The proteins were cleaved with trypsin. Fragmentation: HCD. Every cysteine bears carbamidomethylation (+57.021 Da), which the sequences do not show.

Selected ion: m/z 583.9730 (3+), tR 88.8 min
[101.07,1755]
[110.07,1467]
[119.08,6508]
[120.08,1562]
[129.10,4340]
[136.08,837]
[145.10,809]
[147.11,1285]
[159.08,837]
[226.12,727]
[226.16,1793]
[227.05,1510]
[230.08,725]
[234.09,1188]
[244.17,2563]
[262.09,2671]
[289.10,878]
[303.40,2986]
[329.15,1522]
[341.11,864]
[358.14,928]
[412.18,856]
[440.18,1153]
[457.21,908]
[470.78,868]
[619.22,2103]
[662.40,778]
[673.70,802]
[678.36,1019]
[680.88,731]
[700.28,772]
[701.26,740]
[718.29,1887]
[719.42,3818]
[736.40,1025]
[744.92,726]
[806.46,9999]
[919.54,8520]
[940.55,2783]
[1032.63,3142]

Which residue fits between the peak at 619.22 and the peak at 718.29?
The interval measures 99.07 and matches valine (V), residue mass 99.07.

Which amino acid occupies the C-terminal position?
Lysine, i.e. K.

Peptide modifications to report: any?
No modification to report.

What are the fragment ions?
| m/z | ion |
|---|---|
| 147.11 | y(1) |
| 244.17 | y(2) |
| 662.40 | y(5) |
| 719.42 | y(6) |
| 806.46 | y(7) |
| 919.54 | y(8) |
| 1032.63 | y(9) |
| 680.88 | y(12)++ |
| 744.92 | y(13)++ |
| 262.09 | b(2) |
| 619.22 | b(5) |
| 718.29 | b(6) |
| 129.10 | y(1)-H2O |
| 226.16 | y(2)-H2O |
| 736.40 | y(13)-NH3++ |
| 700.28 | b(6)-H2O |
| 701.26 | b(6)-NH3 |
| 234.09 | a(2) |
| 230.08 | int(ND) |
| 289.10 | int(CQ) |
| 329.15 | int(NDV) |
| 358.14 | int(QND) |
| 457.21 | int(QNDV) |
| 101.07 | Q immonium |
| 136.08 | Y immonium |

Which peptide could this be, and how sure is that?
TCQNDVILSGYRVPK [0.99]

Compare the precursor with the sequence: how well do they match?
From the calculated m/z, 583.9699, an error of +5.3 ppm follows.

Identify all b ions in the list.
b2, b5 and b6.

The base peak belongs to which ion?
Peak at m/z 806.46, assigned y(7): the last 7 residues (SGYRVPK), charge 1+.

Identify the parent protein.
Probable cytochrome P450 12d1 distal, mitochondrial (Cyp12d1-d, Q7KR10), residues 397 to 411 (shared; other genes: 1).